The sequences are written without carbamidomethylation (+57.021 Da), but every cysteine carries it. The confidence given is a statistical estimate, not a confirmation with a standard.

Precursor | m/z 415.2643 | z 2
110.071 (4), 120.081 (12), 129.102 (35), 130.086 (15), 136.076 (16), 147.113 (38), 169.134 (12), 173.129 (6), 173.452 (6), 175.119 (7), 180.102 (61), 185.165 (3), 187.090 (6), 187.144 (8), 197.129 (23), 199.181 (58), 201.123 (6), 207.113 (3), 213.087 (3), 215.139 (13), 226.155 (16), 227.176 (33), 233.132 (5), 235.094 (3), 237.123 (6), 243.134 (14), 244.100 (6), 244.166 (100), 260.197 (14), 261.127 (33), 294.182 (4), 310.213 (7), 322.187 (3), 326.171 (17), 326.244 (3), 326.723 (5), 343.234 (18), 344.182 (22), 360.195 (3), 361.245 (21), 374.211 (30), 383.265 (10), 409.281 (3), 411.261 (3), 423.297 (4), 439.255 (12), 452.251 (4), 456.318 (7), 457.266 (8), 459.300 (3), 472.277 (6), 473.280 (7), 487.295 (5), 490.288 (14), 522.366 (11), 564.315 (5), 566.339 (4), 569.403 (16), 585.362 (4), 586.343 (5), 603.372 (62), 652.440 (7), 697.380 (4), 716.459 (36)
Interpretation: LM[+15.9949]IIVPK (prob. 99%)
Elemental formula: C39H72N8O9S | Calculated mass: 828.5143 Da | Explained intensity: 42% | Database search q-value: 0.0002 | Source protein: Lactate utilization protein C (SMUL_1035, A0AA86AKL3) | Neutral mass: 828.514 Da
Annotated peaks:
* 147.113 = y1
* 244.166 = y2
* 343.234 = y3
* 456.318 = y4
* 569.403 = y5
* 261.127 = b2
* 374.211 = b3
* 487.295 = b4
* 129.102 = y1-H2O
* 130.086 = y1-NH3
* 226.155 = y2-H2O
* 652.440 = y6-CH4SO
* 197.129 = b2-CH4SO
* 310.213 = b3-CH4SO
* 423.297 = b4-CH4SO
* 522.366 = b5-CH4SO
* 233.132 = a2
* 459.300 = a4
* 383.265 = prec-CH4SO++
* 326.244 = int IIV
* 473.280 = int M[+15.9949]IIV
Probably co-isolated: ILLETIK/2 at m/z 415.27, with b2 227.176, y2 260.197, y3 361.245, y4 490.288, y5 603.372, y6 716.459

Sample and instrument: Species in the dataset: Sulfurospirillum multivorans and Sulfurospirillum cavolei NBRC 109482. Recorded for this sample: material: cells; extract: crude extract, short SDS gel cleanup. Digestion enzyme: trypsin. Note that the data were acquired on Orbitrap Fusion with HCD fragmentation.